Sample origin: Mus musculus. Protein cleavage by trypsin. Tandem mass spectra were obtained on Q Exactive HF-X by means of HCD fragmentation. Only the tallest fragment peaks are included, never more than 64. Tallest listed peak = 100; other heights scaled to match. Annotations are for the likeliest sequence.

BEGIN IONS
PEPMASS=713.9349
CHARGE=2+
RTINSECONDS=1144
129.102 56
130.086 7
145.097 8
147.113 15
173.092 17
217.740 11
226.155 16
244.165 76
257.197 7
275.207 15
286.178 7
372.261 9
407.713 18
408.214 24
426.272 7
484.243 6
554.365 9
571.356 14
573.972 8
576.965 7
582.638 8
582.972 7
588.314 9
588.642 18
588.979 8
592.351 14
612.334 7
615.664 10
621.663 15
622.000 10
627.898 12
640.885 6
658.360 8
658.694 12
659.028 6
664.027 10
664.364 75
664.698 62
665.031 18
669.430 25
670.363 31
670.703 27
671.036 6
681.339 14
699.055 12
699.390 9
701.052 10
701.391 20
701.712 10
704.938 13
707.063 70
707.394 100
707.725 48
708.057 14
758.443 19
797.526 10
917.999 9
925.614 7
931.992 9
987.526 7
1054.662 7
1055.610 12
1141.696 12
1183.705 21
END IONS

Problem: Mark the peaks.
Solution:
129.102	y1-H2O
130.086	y1-NH3
145.097	a2
147.113	y1
173.092	b2
226.155	y2-H2O
244.165	y2
286.178	b3
372.261	y3
426.272	int(KPTV)
484.243	b5-H2O
554.365	y5-H2O
571.356	y10++
592.351	b11++
612.334	b6-H2O
627.898	y11++
640.885	b12++
669.430	y6
704.938	parent-H2O++
758.443	b7
797.526	y7
925.614	y8
1054.662	y9
1055.610	b10
1141.696	y10
1183.705	b11

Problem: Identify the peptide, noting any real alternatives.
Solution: {"TALSEKKPTVKPK": "99%"}

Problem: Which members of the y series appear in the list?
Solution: y1, y2, y3, y6, y7, y8, y9, y10 and y11.

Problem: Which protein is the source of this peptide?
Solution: HECT domain E3 ubiquitin protein ligase 4 (Hectd4, E9Q2E4), residues 3791 to 3803.

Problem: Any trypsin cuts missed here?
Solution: The enzyme failed to cut after K6, giving a count of 1.

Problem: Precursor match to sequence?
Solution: -0.2 ppm, based on a calculated m/z of 713.9350.